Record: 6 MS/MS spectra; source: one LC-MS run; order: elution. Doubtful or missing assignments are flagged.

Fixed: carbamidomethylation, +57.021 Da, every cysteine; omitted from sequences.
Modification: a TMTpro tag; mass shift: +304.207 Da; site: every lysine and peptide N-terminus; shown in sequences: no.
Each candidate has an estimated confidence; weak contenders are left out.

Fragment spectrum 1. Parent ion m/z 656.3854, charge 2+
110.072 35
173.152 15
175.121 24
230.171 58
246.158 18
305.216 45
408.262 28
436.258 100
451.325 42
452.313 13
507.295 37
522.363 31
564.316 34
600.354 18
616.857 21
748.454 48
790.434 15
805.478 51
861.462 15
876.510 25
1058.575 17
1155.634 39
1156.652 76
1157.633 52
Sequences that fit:
- AMGPEAK	long shot, 35%
- MAGPEAK	long shot, 15%
The peaks leave doubt about the order of one residue pair.
Neutral mass: 1310.756 Da
Fragment annotation (first sequence): y(1) 451.325 | y(2) 522.363 | y(4) 748.454 | y(5) 805.478 | b(2) 507.295 | b(3) 564.316 | b(6) 861.462 | whole tag 305.216

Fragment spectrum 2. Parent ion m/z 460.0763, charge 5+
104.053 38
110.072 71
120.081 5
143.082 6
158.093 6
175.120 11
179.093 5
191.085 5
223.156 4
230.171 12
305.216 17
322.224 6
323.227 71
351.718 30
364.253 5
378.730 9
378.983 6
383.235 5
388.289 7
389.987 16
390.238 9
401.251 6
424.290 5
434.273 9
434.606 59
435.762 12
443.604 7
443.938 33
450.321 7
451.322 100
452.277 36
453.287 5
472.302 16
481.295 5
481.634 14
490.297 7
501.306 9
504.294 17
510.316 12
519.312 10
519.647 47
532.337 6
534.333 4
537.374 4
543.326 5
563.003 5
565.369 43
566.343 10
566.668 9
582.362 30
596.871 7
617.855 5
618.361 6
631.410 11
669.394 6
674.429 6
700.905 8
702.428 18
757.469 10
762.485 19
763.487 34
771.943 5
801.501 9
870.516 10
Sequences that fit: none found
Neutral mass: 2295.345 Da

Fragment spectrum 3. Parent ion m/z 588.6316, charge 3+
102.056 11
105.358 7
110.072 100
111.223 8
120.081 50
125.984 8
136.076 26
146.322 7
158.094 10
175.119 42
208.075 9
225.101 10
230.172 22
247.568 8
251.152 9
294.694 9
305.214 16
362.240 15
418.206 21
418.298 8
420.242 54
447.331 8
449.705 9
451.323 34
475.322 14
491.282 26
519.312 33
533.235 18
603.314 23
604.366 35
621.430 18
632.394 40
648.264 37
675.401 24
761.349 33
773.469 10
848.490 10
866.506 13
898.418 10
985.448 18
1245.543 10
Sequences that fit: no confident match
Neutral mass: 1762.873 Da

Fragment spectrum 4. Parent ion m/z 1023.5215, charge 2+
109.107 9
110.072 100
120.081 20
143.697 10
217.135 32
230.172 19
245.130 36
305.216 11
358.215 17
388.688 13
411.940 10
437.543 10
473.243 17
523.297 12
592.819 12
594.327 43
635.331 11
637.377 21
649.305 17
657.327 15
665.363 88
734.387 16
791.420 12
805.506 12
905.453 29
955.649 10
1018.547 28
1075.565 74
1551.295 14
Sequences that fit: unidentified
Neutral mass: 2045.028 Da

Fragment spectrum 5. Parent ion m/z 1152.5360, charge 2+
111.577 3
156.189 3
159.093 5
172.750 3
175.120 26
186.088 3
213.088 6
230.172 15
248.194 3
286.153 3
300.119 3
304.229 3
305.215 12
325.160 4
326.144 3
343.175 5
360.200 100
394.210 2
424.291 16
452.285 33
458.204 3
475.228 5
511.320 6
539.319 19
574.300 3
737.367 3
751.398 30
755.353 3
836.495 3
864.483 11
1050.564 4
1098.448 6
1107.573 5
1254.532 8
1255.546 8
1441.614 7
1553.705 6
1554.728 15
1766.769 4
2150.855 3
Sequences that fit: not identified
Neutral mass: 2303.057 Da

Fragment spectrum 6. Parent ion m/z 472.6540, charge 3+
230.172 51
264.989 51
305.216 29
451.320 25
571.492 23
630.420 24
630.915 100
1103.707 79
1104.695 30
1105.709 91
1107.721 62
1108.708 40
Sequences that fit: unassigned
Neutral mass: 1414.940 Da

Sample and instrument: The sample was sourced from Mus musculus. Sample conditions: material: medial prefrontal cortex. Peptides were produced with trypsin as the protease. Analysis was carried out on Orbitrap Fusion Lumos.